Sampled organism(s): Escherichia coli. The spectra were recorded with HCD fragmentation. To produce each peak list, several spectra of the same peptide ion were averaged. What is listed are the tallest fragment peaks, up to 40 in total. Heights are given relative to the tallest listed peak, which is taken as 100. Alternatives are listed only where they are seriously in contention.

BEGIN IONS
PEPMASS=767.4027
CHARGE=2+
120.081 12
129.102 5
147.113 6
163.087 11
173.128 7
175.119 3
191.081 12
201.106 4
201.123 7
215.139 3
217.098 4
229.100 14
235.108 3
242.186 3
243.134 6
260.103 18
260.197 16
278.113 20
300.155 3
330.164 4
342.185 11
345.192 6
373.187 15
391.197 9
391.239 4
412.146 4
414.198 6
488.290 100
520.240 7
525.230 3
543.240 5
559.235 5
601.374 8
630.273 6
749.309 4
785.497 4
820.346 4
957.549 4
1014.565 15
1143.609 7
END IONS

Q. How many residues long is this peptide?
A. It has 14 residues.

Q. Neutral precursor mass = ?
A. 1532.791 Da, calculated as (m/z − 1.00728) × 2.

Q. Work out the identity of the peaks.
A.
  147.113 y1
  260.197 y2
  391.239 y3
  488.290 y4
  601.374 y5
  785.497 y7
  957.549 y9
  1014.565 y10
  191.081 b1
  278.113 b2
  391.197 b3
  520.240 b4
  749.309 b7
  820.346 b8
  129.102 y1-H2O
  242.186 y2-H2O
  260.103 b2-H2O
  373.187 b3-H2O
  163.087 a1
  173.128 internal-SL-CO
  201.106 internal-PM-CO
  201.123 internal-SL
  215.139 internal-LE-CO
  229.100 internal-PM
  243.134 internal-LE
  300.155 internal-LEG
  330.164 internal-SLE
  342.185 internal-IPM
  120.081 imm(F)

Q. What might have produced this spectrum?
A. [+43.0058]-FSLEGGDALIPMLK (99%)

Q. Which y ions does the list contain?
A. y1, y2, y3, y4, y5, y7, y9 and y10.

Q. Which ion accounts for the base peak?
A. Ion: y4. m/z: 488.290. Corresponds to the last 4 residues (PMLK), charge 1+.